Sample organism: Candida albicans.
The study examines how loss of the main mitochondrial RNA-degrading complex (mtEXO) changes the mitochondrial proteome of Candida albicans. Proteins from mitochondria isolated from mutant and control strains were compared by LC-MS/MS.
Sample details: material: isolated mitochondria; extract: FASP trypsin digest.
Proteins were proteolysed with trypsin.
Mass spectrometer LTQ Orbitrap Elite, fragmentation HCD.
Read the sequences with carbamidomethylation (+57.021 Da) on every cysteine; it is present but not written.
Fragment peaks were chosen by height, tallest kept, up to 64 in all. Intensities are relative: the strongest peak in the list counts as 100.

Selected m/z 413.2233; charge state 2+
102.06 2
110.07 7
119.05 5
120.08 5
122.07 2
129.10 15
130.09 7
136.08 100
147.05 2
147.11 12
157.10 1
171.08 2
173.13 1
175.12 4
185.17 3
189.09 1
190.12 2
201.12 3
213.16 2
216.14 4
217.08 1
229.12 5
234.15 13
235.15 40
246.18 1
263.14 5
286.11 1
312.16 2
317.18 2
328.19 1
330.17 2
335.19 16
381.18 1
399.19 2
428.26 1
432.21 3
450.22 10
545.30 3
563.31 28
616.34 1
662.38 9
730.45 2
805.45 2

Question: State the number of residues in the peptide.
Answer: The peptide has 7 residues.

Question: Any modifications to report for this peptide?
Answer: No reportable modification.

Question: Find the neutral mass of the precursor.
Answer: The m/z less the proton mass (1.00728), all multiplied by 2, is 824.432 Da.

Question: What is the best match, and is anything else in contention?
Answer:
  YVLDTSK, 99%

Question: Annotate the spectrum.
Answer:
147.11: y1
234.15: y2
335.19: y3
450.22: y4
563.31: y5
662.38: y6
263.14: b2
129.10: y1-H2O
130.09: y1-NH3
216.14: y2-H2O
317.18: y3-H2O
432.21: y4-H2O
545.30: y5-H2O
235.15: a2
171.08: internal-TS-H2O
185.17: internal-VL-CO
189.09: internal-TS
201.12: internal-LD-CO
213.16: internal-VL
217.08: internal-DT
229.12: internal-LD
312.16: internal-LDT-H2O
328.19: internal-VLD
330.17: internal-LDT
136.08: Y immonium